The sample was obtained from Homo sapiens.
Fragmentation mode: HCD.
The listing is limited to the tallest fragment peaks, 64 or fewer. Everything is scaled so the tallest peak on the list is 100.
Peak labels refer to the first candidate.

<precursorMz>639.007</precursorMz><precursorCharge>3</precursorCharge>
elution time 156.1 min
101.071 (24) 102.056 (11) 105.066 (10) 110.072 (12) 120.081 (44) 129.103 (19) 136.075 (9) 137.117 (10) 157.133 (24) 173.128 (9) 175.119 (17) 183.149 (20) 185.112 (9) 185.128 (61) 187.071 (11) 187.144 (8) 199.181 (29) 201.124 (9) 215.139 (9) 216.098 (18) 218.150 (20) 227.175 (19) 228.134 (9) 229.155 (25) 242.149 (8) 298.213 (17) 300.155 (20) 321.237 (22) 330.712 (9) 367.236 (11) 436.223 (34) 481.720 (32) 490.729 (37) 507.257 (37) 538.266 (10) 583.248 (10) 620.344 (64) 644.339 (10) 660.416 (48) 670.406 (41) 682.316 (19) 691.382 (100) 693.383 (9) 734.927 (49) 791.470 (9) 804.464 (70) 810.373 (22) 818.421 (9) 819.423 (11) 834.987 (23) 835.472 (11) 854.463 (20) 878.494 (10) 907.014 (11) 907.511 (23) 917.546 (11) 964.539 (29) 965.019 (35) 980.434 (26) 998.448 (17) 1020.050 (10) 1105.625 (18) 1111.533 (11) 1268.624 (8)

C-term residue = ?
Residue: lysine (K).

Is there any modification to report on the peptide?
The answer is yes: deamidation on Q5.

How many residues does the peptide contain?
A total of 18 residues.

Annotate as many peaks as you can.
y2 +AK at 218.150, y4 +SM at 436.223, y5 +A at 507.257, y6 +L at 620.344, y7 +A at 691.382, y8 +L at 804.464, y9 +L at 917.546, y11 +ST at 1105.625, b2 +TN at 216.098, b5 +HTQ[Deamidated] at 583.248, b6 +V at 682.316, b7 +Q at 810.373, b9 +ST at 998.448, b10 +L at 1111.533, y1-H2O at 129.103, y2-NH3 at 201.124, b9-H2O at 980.434, b9-H2O 2+ at 490.729, internal LLA at 298.213, Q immonium at 101.071, H immonium at 110.072

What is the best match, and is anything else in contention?
#1 TNHTQ[Deamidated]VQSTLLALASMAK | fairly confident
#2 TN[Deamidated]HTQVQSTLLALASMAK | doubtful
The doubt is over which residue is modified.

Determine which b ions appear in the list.
b2, b5, b6, b7, b9 and b10.

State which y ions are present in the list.
y2, y4, y5, y6, y7, y8, y9 and y11.